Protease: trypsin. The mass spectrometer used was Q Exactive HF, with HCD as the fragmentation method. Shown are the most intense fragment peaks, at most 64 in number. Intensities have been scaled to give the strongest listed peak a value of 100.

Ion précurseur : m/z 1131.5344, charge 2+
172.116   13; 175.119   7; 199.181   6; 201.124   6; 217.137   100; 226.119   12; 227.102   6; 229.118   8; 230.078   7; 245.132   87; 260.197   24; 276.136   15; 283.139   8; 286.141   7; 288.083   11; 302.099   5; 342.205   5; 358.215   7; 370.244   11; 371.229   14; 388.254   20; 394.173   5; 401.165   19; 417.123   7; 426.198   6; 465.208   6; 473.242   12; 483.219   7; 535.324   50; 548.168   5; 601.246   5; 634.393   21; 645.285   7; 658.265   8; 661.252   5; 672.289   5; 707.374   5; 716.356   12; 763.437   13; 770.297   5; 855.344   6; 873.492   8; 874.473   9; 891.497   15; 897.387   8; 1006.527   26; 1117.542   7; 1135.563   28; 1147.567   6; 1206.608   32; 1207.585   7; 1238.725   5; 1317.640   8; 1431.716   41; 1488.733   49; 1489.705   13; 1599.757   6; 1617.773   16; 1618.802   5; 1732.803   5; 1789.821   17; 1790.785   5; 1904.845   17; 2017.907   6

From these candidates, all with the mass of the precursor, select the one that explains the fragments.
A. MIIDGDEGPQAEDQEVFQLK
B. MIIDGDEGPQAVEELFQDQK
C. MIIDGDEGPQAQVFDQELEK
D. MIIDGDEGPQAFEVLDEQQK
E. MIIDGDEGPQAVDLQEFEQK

Option A: MIIDGDEGPQAEDQEVFQLK.

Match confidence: very strong
Fragment matches: ID-CO internal 201.124; a2 217.137; PQ internal 226.119; ID internal 229.118; b2 245.132; y2 260.197; FQ internal 276.136; GPQ internal 283.139; IDG internal 286.141; DGD internal 288.083; GDE internal 302.099; IID internal 342.205; b3 358.215; y3-H2O 370.244; y3-NH3 371.229; y3 388.254; IDGD internal 401.165; DGDE internal 417.123; PQAE internal 426.198; b4 473.242; y4 535.324; y5 634.393; b6 645.285; y12 2+ 716.356; y6 763.437; y7-H2O 873.492; y7-NH3 874.473; y7 891.497; y8 1006.527; y9-H2O 1117.542; y9 1135.563; y10 1206.608; y11-NH3 1317.640; y12 1431.716; y13 1488.733; y14-H2O 1599.757; y14 1617.773; y15 1732.803; y16 1789.821; y17 1904.845; y18 2017.907